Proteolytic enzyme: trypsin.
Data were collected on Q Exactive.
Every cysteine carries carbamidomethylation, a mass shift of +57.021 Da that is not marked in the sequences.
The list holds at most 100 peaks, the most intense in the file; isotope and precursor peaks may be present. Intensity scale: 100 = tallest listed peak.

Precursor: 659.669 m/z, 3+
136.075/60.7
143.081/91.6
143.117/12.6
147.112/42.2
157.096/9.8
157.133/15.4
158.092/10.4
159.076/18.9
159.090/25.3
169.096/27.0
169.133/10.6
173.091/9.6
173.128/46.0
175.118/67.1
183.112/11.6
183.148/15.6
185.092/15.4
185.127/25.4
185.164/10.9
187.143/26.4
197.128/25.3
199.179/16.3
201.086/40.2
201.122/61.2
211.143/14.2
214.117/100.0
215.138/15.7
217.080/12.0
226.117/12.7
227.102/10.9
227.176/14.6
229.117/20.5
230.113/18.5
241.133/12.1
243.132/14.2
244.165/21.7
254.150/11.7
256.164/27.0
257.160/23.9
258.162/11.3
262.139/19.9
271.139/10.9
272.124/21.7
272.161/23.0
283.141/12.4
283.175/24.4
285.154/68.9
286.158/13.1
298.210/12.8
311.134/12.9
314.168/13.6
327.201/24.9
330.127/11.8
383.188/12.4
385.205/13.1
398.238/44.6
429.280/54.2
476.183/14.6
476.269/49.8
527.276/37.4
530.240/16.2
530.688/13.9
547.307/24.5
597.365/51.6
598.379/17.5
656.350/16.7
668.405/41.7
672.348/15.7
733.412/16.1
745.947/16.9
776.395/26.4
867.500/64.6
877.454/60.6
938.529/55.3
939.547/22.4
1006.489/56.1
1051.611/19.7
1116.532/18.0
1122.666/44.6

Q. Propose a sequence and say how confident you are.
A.
1. SAIASLEAEVETTQATLDK: very high, 99%

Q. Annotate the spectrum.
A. y1 at 147.112; y2 at 262.139; y4 at 476.269; y5 at 547.307; y8 at 877.454; y9 at 1006.489; b2 at 159.076; b3 at 272.161; b7 at 672.348; b3-H2O at 254.150; a3 at 244.165

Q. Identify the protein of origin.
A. Uncharacterized protein (PANT1444_LOCUS16534, A0A7S0F2T6), residues 134 to 152.

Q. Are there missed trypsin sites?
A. It has none.

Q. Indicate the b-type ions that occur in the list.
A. b2, b3 and b7.